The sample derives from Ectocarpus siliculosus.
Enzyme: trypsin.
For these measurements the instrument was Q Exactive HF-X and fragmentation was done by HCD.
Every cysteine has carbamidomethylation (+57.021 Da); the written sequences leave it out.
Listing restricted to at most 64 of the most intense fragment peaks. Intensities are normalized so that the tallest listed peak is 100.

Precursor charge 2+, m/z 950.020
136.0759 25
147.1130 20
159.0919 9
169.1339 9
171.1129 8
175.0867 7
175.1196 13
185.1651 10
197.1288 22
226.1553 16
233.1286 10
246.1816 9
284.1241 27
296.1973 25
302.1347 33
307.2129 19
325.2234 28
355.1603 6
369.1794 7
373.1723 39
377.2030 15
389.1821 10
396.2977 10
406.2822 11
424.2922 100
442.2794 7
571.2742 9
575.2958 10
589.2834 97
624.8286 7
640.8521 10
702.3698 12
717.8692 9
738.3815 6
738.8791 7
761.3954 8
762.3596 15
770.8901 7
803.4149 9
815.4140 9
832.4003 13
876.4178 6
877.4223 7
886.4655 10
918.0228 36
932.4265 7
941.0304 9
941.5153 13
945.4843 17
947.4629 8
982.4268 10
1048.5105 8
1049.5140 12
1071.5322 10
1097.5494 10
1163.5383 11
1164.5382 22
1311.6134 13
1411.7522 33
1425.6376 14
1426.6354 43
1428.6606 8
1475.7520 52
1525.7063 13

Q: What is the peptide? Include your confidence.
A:
#1 KPVVPGDVLVM(+15.99)EMELVK | 0.90
#2 KPVVPGDVLVMEM(+15.99)ELVK | 0.10
Same sequence; the site is what is uncertain.

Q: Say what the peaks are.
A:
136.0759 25 ?
147.1130 20 y_1
159.0919 9 ?
169.1339 9 ?
171.1129 8 ?
175.0867 7 ?
175.1196 13 ?
185.1651 10 ?
197.1288 22 ?
226.1553 16 b_2
233.1286 10 ?
246.1816 9 y_2
284.1241 27 ?
296.1973 25 internal PVV
302.1347 33 ?
307.2129 19 b_3-H2O
325.2234 28 b_3
355.1603 6 ?
369.1794 7 internal VPGD
373.1723 39 ?
377.2030 15 ?
389.1821 10 ?
396.2977 10 a_4
406.2822 11 b_4-H2O
424.2922 100 b_4
442.2794 7 ?
571.2742 9 ?
575.2958 10 ?
589.2834 97 ?
624.8286 7 ?
640.8521 10 b_12^2
702.3698 12 ?
717.8692 9 ?
738.3815 6 y_13^2
738.8791 7 y_13^2+i
761.3954 8 ?
762.3596 15 ?
770.8901 7 b_14^2
803.4149 9 ?
815.4140 9 ?
832.4003 13 ?
876.4178 6 ?
877.4223 7 y_7-H2O
886.4655 10 ?
918.0228 36 parent-CH4SO^2
932.4265 7 ?
941.0304 9 ?
941.5153 13 parent-NH3^2
945.4843 17 ?
947.4629 8 ?
982.4268 10 ?
1048.5105 8 ?
1049.5140 12 ?
1071.5322 10 ?
1097.5494 10 ?
1163.5383 11 ?
1164.5382 22 ?
1311.6134 13 ?
1411.7522 33 y_13-CH4SO
1425.6376 14 ?
1426.6354 43 ?
1428.6606 8 ?
1475.7520 52 y_13
1525.7063 13 ?

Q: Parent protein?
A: Beta-hydroxyacyl-ACP dehydratase (Esi_0309_0028, D7FWP0), residues 181 to 197.

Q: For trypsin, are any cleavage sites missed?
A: None present.

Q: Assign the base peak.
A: What appears at m/z 424.2922 is b_4, namely the first 4 residues (KPVV), charge 1+.